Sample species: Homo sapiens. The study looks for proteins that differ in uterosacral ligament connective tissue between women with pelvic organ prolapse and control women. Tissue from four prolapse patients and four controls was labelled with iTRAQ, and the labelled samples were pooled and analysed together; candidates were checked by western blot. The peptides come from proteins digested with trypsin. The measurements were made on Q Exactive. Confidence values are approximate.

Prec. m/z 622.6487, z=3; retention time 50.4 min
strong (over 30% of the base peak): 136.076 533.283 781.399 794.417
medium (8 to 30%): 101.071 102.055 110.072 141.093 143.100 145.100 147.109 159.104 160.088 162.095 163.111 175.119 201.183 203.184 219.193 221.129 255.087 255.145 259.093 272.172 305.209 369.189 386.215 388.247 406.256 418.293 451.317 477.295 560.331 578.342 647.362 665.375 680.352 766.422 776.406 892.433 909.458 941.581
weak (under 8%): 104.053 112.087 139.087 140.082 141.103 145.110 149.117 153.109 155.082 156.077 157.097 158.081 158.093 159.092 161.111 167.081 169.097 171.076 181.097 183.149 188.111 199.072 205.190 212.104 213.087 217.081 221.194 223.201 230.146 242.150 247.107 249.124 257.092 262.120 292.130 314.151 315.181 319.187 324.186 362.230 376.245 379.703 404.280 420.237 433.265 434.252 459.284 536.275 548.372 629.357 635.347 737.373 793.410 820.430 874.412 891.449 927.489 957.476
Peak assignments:
m/z 175.119: y1 +R
m/z 272.172: y2 +P
m/z 386.215: y3 +N
m/z 533.283: y4 +F
m/z 680.352: y5 +F
m/z 781.399: y6 +T
m/z 909.458: y7 +Q
m/z 406.256: b1 +(itraq8)-T
m/z 477.295: b2 +A
m/z 578.342: b3 +T
m/z 665.375: b4 +S
m/z 794.417: b5 +E
m/z 957.476: b6 +Y
m/z 158.093: y1-NH3
m/z 255.145: y2-NH3
m/z 369.189: y3-NH3
m/z 891.449: y7-H2O
m/z 892.433: y7-NH3
m/z 459.284: b2-H2O
m/z 560.331: b3-H2O
m/z 647.362: b4-H2O
m/z 776.406: b5-H2O
m/z 766.422: a5
m/z 199.072: int(SE-H2O)
m/z 212.104: int(NP)
m/z 217.081: int(SE)
m/z 221.129: int(TF-CO)
m/z 249.124: int(TF)
m/z 262.120: int(FN)
m/z 292.130: int(YQ)
m/z 101.071: Q immonium
m/z 102.055: E immonium
m/z 112.087: R-NH3 immonium
m/z 136.076: Y immonium
First choice: (itraq8)-TATSEYQTFFNPR, 99%
Calculated mass: 1864.9262 Da
Mass error: -1.0 ppm
Protein: Prothrombin (F2, P00734)
Residues: 315-327
Protein's organism: Homo sapiens
Precursor neutral mass: 1864.924 Da
Stretches of unproven order: none